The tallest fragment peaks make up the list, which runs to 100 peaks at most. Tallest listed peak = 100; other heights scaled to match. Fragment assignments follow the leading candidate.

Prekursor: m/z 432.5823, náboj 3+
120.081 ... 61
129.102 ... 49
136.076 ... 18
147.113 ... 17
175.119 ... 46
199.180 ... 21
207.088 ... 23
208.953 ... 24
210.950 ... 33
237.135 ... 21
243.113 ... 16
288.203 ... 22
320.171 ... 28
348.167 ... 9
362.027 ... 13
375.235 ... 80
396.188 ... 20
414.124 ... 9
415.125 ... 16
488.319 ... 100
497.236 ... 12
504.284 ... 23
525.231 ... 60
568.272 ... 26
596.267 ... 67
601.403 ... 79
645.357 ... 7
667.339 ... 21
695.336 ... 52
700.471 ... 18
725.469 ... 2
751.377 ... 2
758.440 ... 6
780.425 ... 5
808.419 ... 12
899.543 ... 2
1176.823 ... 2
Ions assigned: 175.119 (y1 +R), 288.203 (y2 +I), 375.235 (y3 +S), 488.319 (y4 +L), 601.403 (y5 +L), 700.471 (y6 +V), 396.188 (b4), 525.231 (b5 +E), 596.267 (b6 +A), 695.336 (b7 +V), 808.419 (b8 +L), 497.236 (a5), 568.272 (a6), 667.339 (a7), 780.425 (a8)
Peptide: PPSNEAVLLSIR 99%
Elemental formula: C57H98N16O18
Precursor mass error: +0.4 ppm
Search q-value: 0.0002
Protein: ATP-dependent DNA/RNA helicase DHX36 (DHX36, Q9H2U1)
Protein positions: 661-672
Protein's organism: Homo sapiens
Specificity: one end was not made by the enzyme
Residues the ladder does not order: P1-N4

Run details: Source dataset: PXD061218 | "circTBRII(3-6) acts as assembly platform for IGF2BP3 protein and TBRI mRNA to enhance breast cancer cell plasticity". Sample origin: Homo sapiens. The sample: strain: MDA-MB-231; material: cell lysate; extract: RNA pull-down with biotinylated antisense probe, on-bead tryptic digest. Protease: trypsin. For these measurements the instrument was Orbitrap Exploris 480 and fragmentation was done by HCD.